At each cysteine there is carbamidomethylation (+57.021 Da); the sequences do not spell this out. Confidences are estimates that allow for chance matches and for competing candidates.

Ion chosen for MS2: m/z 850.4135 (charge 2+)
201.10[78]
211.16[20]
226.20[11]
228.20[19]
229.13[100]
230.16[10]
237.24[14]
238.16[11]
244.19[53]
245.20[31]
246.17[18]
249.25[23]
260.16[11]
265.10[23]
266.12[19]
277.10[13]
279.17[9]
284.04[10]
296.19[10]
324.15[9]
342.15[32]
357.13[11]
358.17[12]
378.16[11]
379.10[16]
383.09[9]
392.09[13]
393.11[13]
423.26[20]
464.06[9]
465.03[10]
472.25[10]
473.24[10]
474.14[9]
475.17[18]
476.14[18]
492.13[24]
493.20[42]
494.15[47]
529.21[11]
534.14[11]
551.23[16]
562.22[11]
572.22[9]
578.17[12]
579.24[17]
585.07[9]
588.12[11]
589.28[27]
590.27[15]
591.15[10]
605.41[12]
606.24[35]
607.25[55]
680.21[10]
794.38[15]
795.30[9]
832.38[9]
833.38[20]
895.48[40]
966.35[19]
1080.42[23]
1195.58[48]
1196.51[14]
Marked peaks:
260.16 y2
423.26 y3
551.23 y4
794.38 y6
895.48 y7
966.35 y8
1080.42 y9
1195.58 y10
229.13 b2
342.15 b3
211.16 b2-H2O
324.15 b3-H2O
201.10 a2
795.30 y6 13C
1196.51 y10 13C
Proposed sequence: EVIYDNATNEQYLK [high]
Calculated mass: 1698.8101 Da; Mass error: +1.4 ppm; Explained intensity: 35%; Bond coverage: 10 of 13; Protein: Probable ABC transporter extracellular-binding protein YckB (yckB, P42400); Location: 178-191; Species: Bacillus subtilis; Observed mass: 1698.812 Da; Residues the ladder does not order: E1-V2, N9-E10, L13-K14

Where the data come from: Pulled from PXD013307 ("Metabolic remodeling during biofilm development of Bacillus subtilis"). This sample is of Bacillus subtilis subsp. subtilis NCIB 3610 = ATCC 6051 = DSM 10 origin. Conditions of this sample: strain: NCIB 3610; material: pellicle biofilm cells; time: 32 h. Cleavage enzyme: trypsin. MS/MS fragmentation: HCD. Fragment masses are of low resolution, good to about 0.5 m/z.